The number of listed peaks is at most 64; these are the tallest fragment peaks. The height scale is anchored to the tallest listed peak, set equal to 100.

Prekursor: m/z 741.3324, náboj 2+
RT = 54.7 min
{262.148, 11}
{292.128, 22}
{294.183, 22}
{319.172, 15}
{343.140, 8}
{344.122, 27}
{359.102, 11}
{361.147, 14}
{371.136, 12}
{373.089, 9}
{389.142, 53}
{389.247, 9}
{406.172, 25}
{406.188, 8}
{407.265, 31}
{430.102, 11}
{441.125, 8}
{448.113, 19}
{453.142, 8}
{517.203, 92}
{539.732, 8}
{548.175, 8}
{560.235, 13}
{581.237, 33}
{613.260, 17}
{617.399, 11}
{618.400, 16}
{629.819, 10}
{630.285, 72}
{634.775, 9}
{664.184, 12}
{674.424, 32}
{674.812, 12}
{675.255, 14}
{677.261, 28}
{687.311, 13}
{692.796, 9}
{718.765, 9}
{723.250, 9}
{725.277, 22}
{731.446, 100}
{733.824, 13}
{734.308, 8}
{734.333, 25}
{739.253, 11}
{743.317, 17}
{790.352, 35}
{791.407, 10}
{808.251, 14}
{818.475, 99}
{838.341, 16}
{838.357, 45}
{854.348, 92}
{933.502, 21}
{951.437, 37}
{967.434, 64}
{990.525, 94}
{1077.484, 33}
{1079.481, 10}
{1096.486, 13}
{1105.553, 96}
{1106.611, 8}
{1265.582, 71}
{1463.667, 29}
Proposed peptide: DTC[+57.0215]DGDSGGPLLFK (99%)
PTMs: carbamidomethylation on C3
Mass error: -0.1 ppm
Matched intensity: 36%
Annotated peaks:
{262.148, 11} (?)
{292.128, 22} (?)
{294.183, 22} (y2)
{319.172, 15} (?)
{343.140, 8} (?)
{344.122, 27} (?)
{359.102, 11} (b3-H2O)
{361.147, 14} (?)
{371.136, 12} (?)
{373.089, 9} (?)
{389.142, 53} (?)
{389.247, 9} (?)
{406.172, 25} (?)
{406.188, 8} (?)
{407.265, 31} (y3)
{430.102, 11} (?)
{441.125, 8} (?)
{448.113, 19} (C[+57.0215]DGD internal)
{453.142, 8} (?)
{517.203, 92} (?)
{539.732, 8} (?)
{548.175, 8} (?)
{560.235, 13} (?)
{581.237, 33} (?)
{613.260, 17} (?)
{617.399, 11} (y5)
{618.400, 16} (?)
{629.819, 10} (?)
{630.285, 72} (?)
{634.775, 9} (?)
{664.184, 12} (b6)
{674.424, 32} (y6)
{674.812, 12} (y13-H2O++)
{675.255, 14} (?)
{677.261, 28} (?)
{687.311, 13} (?)
{692.796, 9} (?)
{718.765, 9} (?)
{723.250, 9} (?)
{725.277, 22} (?)
{731.446, 100} (y7)
{733.824, 13} (?)
{734.308, 8} (?)
{734.333, 25} (?)
{739.253, 11} (?)
{743.317, 17} (?)
{790.352, 35} (?)
{791.407, 10} (?)
{808.251, 14} (?)
{818.475, 99} (y8)
{838.341, 16} (?)
{838.357, 45} (?)
{854.348, 92} (?)
{933.502, 21} (y9)
{951.437, 37} (?)
{967.434, 64} (?)
{990.525, 94} (y10)
{1077.484, 33} (?)
{1079.481, 10} (?)
{1096.486, 13} (?)
{1105.553, 96} (y11)
{1106.611, 8} (?)
{1265.582, 71} (y12)
{1463.667, 29} (?)

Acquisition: Protease: trypsin. The data come from timsTOF Pro.